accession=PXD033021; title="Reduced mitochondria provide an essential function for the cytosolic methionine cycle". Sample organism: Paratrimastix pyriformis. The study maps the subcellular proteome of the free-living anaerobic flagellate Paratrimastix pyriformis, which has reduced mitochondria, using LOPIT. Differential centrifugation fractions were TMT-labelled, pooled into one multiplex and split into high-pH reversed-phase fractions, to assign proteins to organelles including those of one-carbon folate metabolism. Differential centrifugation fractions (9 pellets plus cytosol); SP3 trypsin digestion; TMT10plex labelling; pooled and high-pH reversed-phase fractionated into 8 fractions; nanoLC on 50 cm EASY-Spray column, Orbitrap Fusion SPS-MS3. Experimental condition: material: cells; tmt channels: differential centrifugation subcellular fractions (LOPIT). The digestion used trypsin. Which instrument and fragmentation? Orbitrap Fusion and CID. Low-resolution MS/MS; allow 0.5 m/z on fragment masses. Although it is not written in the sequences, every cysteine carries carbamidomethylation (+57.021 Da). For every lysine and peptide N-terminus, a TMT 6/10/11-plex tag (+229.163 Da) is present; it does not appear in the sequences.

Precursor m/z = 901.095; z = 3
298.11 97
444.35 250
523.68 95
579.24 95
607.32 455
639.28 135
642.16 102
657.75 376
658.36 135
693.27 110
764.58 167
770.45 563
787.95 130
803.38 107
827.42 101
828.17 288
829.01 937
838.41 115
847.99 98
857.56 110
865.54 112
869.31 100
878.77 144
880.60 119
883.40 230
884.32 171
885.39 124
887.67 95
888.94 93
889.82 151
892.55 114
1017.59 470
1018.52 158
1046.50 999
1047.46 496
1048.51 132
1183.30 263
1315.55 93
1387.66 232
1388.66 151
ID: MDLDGDGIPDEPEAPAGVMSTAGAR
P(correct): 60%
Not ruled out: n/a
Measured neutral mass: 2700.263 Da
Peak annotations: {"657.75": "y14²⁺", "693.27": "y7", "1017.59": "y11", "1018.52": "y11 iso1", "1046.50": "b8", "1047.46": "b8 iso1", "1387.66": "b11", "1388.66": "b11 iso1"}